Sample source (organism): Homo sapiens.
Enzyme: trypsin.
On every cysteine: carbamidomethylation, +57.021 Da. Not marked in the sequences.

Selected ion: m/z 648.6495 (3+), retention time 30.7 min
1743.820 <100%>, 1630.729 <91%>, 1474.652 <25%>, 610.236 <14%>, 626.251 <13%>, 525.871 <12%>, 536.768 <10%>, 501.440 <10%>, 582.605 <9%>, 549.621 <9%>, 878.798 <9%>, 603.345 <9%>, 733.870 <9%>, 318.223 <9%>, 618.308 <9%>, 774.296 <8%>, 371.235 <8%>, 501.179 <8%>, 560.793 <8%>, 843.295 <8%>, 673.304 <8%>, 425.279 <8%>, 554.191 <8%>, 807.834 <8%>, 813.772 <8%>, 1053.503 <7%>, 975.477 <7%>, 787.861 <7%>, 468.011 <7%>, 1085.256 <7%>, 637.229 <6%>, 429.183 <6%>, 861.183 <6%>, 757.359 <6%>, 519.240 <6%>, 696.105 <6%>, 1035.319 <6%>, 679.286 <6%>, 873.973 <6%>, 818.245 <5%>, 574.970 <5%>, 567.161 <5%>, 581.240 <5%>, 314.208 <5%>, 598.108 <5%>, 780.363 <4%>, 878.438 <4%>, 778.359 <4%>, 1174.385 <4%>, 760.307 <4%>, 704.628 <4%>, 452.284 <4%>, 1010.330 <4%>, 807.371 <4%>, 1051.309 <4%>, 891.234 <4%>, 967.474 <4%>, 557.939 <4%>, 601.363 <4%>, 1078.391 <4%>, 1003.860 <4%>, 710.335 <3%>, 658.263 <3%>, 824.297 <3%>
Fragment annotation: 519.240 -> y5, 778.359 -> y8 +SAT, 673.304 -> y12^2+, 1474.652 -> y13 +E, 1630.729 -> y15 +GV, 1743.820 -> y16 +I, 314.208 -> b3 +SLI, 371.235 -> b4 +G, 807.371 -> y15-NH3^2+, 452.284 -> b5-H2O, 618.308 -> b11-H2O^2+
Interpretation: SLIGVEY(+79.97)KPVSATGAEDK (prob. 90%)
Formula: C82H135N20O32P
Theoretical neutral mass: 1942.9289 Da
Mass error: -1.1 ppm
Bond coverage: 7 of 17
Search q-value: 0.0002
Taxon: Homo sapiens
Neutral mass: 1942.927 Da